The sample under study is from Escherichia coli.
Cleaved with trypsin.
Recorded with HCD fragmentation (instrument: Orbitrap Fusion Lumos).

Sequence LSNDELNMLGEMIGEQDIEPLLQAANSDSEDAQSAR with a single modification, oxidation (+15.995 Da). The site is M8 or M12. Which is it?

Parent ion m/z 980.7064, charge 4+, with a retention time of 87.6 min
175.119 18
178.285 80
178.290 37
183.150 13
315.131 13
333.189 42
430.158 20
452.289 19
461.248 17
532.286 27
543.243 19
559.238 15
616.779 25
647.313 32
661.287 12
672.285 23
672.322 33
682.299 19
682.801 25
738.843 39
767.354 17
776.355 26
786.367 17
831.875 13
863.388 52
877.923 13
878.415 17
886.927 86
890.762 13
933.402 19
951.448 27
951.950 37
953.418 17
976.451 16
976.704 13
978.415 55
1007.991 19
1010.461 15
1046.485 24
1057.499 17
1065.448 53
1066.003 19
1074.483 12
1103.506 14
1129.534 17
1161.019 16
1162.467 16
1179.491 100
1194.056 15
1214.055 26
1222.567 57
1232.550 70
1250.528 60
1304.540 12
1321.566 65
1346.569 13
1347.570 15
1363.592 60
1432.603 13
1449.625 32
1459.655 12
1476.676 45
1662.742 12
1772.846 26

The peptide is LSNDELNM[Oxidation]LGEMIGEQDIEPLLQAANSDSEDAQSAR, with the modification on M8. M8, not M12, is consistent with b8 at 933.402, b9 at 1046.485 and b11 at 1232.550.

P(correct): 0.99
Assignments: 1179.491: y11, 886.927: y17²⁺, 1232.550: b11, 1321.566: y13, 1363.592: b12, 1250.528: y12, 1222.567: y23²⁺, 978.415: y9, 1065.448: y10, 863.388: y8, 1476.676: b13, 333.189: y3, 951.950: y18²⁺ M+1, 672.322: b6, 647.313: y6, 1449.625: y14, 951.448: y18²⁺, 532.286: y5, 1214.055: y23-NH3²⁺, 776.355: y7, 1772.846: y17, 1046.485: b9, 430.158: int. GEQD, 1007.991: y19²⁺, 452.289: int. PLLQ, 933.402: b8, 175.119: y1, 786.367: b7, 878.415: y17-NH3²⁺, 1129.534: y21²⁺, 461.248: y4, 976.451: precursor-NH3⁴⁺, 1162.467: y11-NH3, 559.238: b5, 1347.570: b12-NH3 M+1, 1194.056: y22²⁺, 1103.506: b10, 1346.569: b12-NH3, 877.923: y17-H2O²⁺, 976.704: precursor-NH3⁴⁺ M+1, 1432.603: y14-NH3, 315.131: int. GEQ, 1304.540: y13-NH3, 661.287: y13²⁺, 1662.742: b15, 1459.655: b13-NH3